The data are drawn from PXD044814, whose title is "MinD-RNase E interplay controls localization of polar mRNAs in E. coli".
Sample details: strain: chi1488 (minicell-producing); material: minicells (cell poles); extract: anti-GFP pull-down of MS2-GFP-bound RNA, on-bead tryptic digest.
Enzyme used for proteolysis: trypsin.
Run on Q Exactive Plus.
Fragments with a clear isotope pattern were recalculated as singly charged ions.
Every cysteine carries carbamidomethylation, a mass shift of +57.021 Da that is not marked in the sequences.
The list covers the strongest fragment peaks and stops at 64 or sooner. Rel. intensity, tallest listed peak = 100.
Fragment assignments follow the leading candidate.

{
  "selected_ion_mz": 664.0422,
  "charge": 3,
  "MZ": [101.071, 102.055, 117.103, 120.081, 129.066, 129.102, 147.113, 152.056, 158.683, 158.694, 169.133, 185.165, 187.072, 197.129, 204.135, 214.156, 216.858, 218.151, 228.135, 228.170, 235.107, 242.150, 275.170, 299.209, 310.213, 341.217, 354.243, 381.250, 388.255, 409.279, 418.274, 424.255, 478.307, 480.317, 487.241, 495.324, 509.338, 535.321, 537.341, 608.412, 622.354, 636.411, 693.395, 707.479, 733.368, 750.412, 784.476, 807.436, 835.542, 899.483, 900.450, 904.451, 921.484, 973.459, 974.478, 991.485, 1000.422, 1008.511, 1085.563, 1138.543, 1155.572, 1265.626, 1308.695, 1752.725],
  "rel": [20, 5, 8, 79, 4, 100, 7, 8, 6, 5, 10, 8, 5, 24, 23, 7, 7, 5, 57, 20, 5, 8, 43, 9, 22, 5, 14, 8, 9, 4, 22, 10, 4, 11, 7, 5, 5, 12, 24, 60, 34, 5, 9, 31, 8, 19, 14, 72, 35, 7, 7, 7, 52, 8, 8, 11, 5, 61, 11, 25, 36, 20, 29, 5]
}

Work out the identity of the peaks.
y1-H2O = 129.102 | imm. F = 120.081 | y9 = 807.436 | y11 = 1008.511 | b6 = 608.412 | internal VQ = 228.135 | y10 = 921.484 | y3 = 275.170 | y12 = 1155.572 | b8 = 835.542 | y6 = 622.354 | b7 = 707.479 | y12-NH3 = 1138.543 | internal PVIVQ = 537.341 | internal PV = 197.129 | y2 = 204.135 | internal PVI = 310.213 | b8^2+ = 418.274 | b2 = 228.170 | imm. Q = 101.071 | y13-H2O = 1265.626 | y8 = 750.412 | b7^2+ = 354.243 | y5 = 535.321 | y11-NH3 = 991.485 | internal PV-CO = 169.133 | y4 = 388.255 | y7 = 693.395 | b3 = 299.209 | internal APVI = 381.250 | internal IAG = 242.150 | y10-NH3 = 904.451 | y1 = 147.113 | b5 = 495.324 | internal FS = 235.107 | internal IVQ = 341.217 | b5-NH3 = 478.307 | internal PVIV = 409.279 | internal GA = 129.066

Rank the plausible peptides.
VKAPVIVQFSNGGASFIAGK
Reliability: very high, 99%

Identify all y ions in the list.
y1, y2, y3, y4, y5, y6, y7, y8, y9, y10, y11 and y12.

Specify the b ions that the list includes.
b2, b3, b5, b6, b7 and b8.

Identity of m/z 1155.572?
m/z 1155.572, ion y12, the last 12 residues (FSNGGASFIAGK), charge 1+.